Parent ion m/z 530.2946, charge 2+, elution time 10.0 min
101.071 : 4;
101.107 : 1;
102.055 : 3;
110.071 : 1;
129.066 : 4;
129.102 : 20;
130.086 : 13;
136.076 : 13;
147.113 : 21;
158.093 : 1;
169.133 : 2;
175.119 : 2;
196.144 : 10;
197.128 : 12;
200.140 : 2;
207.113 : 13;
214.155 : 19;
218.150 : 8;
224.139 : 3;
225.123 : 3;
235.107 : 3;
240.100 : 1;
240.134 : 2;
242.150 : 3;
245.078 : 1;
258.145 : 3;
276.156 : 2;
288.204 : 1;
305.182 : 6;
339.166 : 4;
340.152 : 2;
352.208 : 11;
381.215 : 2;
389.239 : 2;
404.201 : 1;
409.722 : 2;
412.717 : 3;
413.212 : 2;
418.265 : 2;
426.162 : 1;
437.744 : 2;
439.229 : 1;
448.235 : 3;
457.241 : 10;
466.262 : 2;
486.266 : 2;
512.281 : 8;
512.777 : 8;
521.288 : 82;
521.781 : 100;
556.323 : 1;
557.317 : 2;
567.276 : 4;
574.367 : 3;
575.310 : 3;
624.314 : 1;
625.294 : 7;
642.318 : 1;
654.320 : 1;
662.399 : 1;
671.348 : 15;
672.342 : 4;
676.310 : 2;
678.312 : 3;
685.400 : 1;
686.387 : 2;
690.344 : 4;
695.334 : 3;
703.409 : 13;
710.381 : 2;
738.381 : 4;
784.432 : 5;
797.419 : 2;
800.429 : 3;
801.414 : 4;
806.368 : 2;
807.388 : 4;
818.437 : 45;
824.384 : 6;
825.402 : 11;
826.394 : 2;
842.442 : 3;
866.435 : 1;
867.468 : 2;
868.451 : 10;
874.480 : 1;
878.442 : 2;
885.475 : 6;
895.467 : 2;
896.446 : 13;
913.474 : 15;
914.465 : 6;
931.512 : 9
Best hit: QIDERISAK
Posterior probability: 0.99
Also possible: none in contention
Modified residues: none | Chemical formula: C44H78N14O16 | Precursor mass error: +2.5 ppm | Backbone bonds with an ion: 8 of 8 | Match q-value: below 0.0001 | Organism: Akkermansia muciniphila | Residues the ladder does not order: none
Fragment matches: a1 (101.071); immonium K (101.107); immonium E (102.055); y1-H2O (129.102); y1-NH3 (130.086); y1 (147.113); y2-H2O (200.140); a2 (214.155); y2 (218.150); b2-H2O (224.139); b2-NH3 (225.123); b2 (242.150); internal DE (245.078); y3 (305.182); b3-H2O (339.166); b3-NH3 (340.152); y6²⁺ (352.208); y7²⁺ (409.722); b7-H2O²⁺ (412.717); b7-NH3²⁺ (413.212); y4 (418.265); b8-H2O²⁺ (448.235); b8²⁺ (457.241); y8²⁺ (466.262); internal ERIS (486.266); precursor-H2O²⁺ (521.288); precursor-NH3²⁺ (521.781); y5 (574.367); b5-H2O (624.314); b5-NH3 (625.294); b5 (642.318); y6-H2O (685.400); y6-NH3 (686.387); y6 (703.409); b6-NH3 (738.381); y7-H2O (800.429); y7-NH3 (801.414); y7 (818.437); b7 (842.442); a8 (885.475); b8-H2O (895.467); b8-NH3 (896.446); b8 (913.474); y8 (931.512)

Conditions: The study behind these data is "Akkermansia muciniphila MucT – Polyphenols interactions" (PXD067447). The sample material stems from Akkermansia muciniphila ATCC BAA-835. Recorded for this sample: strain: MucT (ATCC BAA-835); material: cells; medium: basal medium; treatment: vehicle control; time: 21 h. Proteolysis was carried out with trypsin. Instrument: Orbitrap Exploris 480 (fragmentation by HCD).